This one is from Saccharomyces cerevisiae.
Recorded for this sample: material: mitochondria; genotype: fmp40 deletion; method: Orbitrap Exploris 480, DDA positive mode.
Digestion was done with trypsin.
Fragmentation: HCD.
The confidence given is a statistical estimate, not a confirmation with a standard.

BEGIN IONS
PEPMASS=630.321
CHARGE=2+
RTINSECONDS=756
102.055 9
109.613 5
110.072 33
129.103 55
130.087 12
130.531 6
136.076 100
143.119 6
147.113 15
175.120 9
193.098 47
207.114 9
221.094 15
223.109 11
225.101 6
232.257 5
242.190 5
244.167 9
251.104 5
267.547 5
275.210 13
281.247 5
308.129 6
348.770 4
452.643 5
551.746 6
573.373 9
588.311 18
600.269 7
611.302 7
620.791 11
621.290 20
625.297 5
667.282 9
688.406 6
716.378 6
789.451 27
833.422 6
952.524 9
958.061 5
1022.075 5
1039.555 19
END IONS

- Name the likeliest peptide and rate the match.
  GYSYTDANIKK - 99%

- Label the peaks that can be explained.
  y1 = 147.113, y2 = 275.210, y5 = 573.373, y6 = 688.406, y7 = 789.451, y8 = 952.524, y9 = 1039.555, b2 = 221.094, b3 = 308.129, y1-H2O = 129.103, y1-NH3 = 130.087, a2 = 193.098, internal YS-CO = 223.109, internal IK = 242.190, internal YS = 251.104, Y immonium = 136.076

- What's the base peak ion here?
  What appears at m/z 136.076 is Y immonium, namely the immonium ion of tyrosine.